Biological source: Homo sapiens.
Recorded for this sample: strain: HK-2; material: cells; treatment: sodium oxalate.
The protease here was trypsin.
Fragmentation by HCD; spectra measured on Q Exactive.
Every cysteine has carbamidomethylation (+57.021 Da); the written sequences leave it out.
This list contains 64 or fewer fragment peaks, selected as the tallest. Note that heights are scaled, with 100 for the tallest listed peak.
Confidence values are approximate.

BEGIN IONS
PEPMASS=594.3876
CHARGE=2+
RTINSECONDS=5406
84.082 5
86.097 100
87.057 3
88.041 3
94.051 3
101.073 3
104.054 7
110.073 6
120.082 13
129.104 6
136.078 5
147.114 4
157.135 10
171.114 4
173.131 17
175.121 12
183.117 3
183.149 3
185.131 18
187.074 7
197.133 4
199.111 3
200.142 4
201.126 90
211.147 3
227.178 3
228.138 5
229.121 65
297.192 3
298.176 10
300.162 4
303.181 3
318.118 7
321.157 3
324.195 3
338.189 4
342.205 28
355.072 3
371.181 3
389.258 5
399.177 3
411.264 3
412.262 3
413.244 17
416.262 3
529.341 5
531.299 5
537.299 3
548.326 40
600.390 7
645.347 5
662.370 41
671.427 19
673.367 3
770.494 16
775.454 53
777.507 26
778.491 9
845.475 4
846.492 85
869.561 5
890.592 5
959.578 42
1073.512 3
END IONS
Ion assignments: none made
Plausible peptides: none found